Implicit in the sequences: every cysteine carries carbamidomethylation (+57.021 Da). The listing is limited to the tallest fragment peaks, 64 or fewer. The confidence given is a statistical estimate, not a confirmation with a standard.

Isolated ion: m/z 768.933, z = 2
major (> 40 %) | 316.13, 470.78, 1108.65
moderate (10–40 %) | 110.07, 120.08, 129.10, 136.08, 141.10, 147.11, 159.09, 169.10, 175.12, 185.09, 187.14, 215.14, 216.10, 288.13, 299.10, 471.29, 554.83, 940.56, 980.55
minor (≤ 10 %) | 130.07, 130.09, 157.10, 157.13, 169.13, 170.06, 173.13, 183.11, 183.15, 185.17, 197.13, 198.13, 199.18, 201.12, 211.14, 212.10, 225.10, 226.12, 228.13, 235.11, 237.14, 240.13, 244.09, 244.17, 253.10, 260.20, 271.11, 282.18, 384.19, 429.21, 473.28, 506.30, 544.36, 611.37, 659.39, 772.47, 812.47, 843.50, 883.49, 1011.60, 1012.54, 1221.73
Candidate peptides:
1. WEIPAPALDQIRK (prob. 0.99)
Modifications: none
Chemical formula: C71H113N19O19
Monoisotopic mass: 1535.8460 Da
Matched intensity: 61%
Cleavages seen: 8 of 12
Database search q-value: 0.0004
Source protein: carnitine O-palmitoyltransferase (cpt-1, Q9U2F2)
Residues: 520-532
Taxon: Caenorhabditis elegans
Order taken from the database: W1-E2, L8-D9, Q10-R12
Peak labels: [(129.10, "y1-H2O"), (130.09, "y1-NH3"), (141.10, "int. PA-CO"), (147.11, "y1"), (159.09, "immonium W"), (169.10, "int. PA"), (183.15, "int. IP-CO"), (211.14, "int. IP"), (240.13, "int. APA"), (244.09, "int. DQ"), (282.18, "int. IPA"), (288.13, "a2"), (316.13, "b2"), (429.21, "b3"), (470.78, "y8^2"), (506.30, "y9^2"), (544.36, "y4"), (554.83, "y10^2"), (611.37, "y11^2"), (772.47, "y6"), (843.50, "y7"), (940.56, "y8"), (1011.60, "y9"), (1108.65, "y10"), (1221.73, "y11")]

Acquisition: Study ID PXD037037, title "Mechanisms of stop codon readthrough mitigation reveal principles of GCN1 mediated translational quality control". Organisms in this study: Caenorhabditis elegans and Homo sapiens. The enzyme used for digestion was trypsin. Instrument and fragmentation method: Q Exactive HF, HCD.